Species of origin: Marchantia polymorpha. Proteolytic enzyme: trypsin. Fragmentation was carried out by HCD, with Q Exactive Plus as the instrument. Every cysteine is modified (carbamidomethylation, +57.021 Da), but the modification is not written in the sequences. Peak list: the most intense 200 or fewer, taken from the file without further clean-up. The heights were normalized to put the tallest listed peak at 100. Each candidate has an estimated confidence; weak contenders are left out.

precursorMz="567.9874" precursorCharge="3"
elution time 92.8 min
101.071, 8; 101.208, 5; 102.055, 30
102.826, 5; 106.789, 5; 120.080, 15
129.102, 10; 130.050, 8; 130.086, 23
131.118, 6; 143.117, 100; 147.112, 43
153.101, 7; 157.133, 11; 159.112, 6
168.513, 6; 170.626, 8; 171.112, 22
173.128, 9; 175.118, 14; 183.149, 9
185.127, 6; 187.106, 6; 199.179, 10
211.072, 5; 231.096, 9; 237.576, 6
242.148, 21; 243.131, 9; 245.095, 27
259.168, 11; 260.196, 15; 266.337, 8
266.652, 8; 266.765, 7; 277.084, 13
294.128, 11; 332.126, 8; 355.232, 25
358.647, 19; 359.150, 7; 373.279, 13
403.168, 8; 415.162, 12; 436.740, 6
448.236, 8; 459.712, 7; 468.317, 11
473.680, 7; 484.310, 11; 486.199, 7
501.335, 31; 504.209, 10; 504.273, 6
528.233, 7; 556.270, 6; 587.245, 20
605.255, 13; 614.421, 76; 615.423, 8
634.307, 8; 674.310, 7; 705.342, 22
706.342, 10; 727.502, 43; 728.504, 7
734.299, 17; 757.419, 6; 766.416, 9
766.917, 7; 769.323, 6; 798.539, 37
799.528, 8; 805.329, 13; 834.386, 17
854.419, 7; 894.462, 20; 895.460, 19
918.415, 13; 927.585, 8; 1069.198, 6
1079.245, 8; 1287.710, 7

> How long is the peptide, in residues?
The peptide is 16 residues long.

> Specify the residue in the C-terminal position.
K (lysine).

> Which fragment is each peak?
143.117 is a2 | 614.421 is y5 | 147.112 is y1 | 727.502 is y6 | 798.539 is y7 | 501.335 is y4 | 102.055 is Imm-E | 245.095 is internal PM(+15.99) | 355.232 is internal LIQ | 130.086 is y1-NH3 | 171.112 is b2 | 242.148 is internal IQ | 260.196 is y2 | 373.279 is y3 | 605.255 is internal PM(+15.99)STAT | 484.310 is y4-NH3 | 157.133 is internal AL-CO | 468.317 is internal LIQL | 129.102 is y1-H2O | 504.209 is internal PM(+15.99)STA | 766.416 is y14++ | 231.096 is internal TE | 615.423 is y5 isotope | 927.585 is y8 | 332.126 is internal PM(+15.99)S | 101.071 is Imm-Q | 153.101 is b2-H2O | 728.504 is y6 isotope | 674.310 is b7 | 766.917 is y14++ isotope | 185.127 is internal AL | 757.419 is y14-H2O++

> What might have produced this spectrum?
GIPM(+15.99)STATEALIQLIK
P(correct): 0.99
Other possibilities: -

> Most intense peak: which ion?
The identity of the m/z 143.117 peak is a2: the first 2 residues (GI), charge 1+, minus CO.

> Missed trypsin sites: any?
No, none.